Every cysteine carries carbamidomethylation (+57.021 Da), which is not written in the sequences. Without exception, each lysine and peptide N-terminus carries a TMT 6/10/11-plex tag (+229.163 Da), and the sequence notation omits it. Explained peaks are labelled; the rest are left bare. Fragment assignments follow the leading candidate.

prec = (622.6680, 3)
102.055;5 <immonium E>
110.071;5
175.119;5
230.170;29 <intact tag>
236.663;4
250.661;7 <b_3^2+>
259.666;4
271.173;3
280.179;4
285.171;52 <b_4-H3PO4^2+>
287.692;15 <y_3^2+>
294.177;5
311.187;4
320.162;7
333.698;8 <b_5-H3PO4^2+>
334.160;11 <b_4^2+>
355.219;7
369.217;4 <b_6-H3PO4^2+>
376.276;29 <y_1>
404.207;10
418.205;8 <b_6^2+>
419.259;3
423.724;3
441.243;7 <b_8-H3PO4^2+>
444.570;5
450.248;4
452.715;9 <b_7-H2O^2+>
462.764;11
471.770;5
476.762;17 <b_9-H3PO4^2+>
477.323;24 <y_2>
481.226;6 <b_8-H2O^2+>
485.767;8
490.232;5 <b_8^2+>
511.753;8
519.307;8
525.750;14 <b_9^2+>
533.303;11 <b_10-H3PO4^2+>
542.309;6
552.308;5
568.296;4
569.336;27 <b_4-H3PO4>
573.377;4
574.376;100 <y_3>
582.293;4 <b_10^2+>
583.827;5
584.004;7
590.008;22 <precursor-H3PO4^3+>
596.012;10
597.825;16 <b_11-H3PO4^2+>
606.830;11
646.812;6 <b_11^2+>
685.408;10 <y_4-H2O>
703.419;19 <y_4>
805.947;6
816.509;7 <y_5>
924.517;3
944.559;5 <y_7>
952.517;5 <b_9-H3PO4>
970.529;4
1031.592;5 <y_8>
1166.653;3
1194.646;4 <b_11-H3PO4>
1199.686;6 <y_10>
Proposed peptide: GRGS(ph)PASGALEPTK [0.99]
Mods: phosphorylation on S4
Calculated mass: 1864.9814 Da
Precursor error: +0.4 ppm
Bond coverage: 10 of 13
From protein: Breakpoint cluster region protein (Bcr, F1LXF1)

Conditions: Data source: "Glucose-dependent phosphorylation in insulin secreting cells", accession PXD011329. Derived from Rattus norvegicus. Recorded for this sample: strain: INS-1E; material: cell lysate; medium: Krebs-Ringer bicarbonate HEPES buffer; extract: TiO2 phosphopeptide-enriched; multiplexed conditions: high glucose 16.7 mM and low glucose 2.5 mM at 5, 30 and 60 min. enzyme=trypsin. The mass spectrometer used for acquisition was LTQ Orbitrap Elite.